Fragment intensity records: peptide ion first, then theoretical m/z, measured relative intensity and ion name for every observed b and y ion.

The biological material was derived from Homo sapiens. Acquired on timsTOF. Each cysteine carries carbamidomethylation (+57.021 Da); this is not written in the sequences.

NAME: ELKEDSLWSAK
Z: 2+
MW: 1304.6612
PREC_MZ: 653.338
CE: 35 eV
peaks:
305.182,92 = y3
491.261,65 = y4
604.345,23 = y5
615.298,32 = b5
691.377,47 = y6
702.330,51 = b6
806.404,73 = y7
815.415,70 = b7
935.447,100 = y8
1063.542,34 = y9
END

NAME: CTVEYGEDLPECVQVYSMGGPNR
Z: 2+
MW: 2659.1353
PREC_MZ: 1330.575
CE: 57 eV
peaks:
386.215,78 = y3
443.236,46 = y4
490.197,25 = b4
500.258,29 = y5
631.298,43 = y6
653.260,100 = b5
718.330,49 = y7
839.324,61 = b7
881.393,52 = y8
954.351,20 = b8
980.462,53 = y9
1067.435,39 = b9
1108.520,43 = y10
1207.589,25 = y11
1367.620,58 = y12
1593.715,40 = y14
END

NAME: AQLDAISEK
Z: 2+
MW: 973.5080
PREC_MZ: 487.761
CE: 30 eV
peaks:
363.187,33 = y3
476.271,31 = y4
547.309,28 = y5
662.336,28 = y6
775.420,100 = y7
828.410,13 = b8
END

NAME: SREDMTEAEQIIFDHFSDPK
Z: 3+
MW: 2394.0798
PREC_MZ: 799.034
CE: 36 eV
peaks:
244.166,58 = y2
297.150,55 = y5++
460.693,67 = b8++
488.210,44 = b4
496.727,27 = y8++
525.214,54 = b9++
553.269,56 = y9++
589.243,33 = b10++
593.293,14 = y5
609.811,47 = y10++
619.250,31 = b5
645.785,73 = b11++
673.841,48 = y11++
720.298,29 = b6
730.352,44 = y6
845.379,43 = y7
849.341,63 = b7
901.904,34 = b15++
920.378,59 = b8
992.447,43 = y8
1018.955,42 = b17++
1049.420,50 = b9
1076.468,100 = b18++
1076.481,63 = y18++
1105.531,46 = y9
1177.479,53 = b10
1475.717,41 = y12
END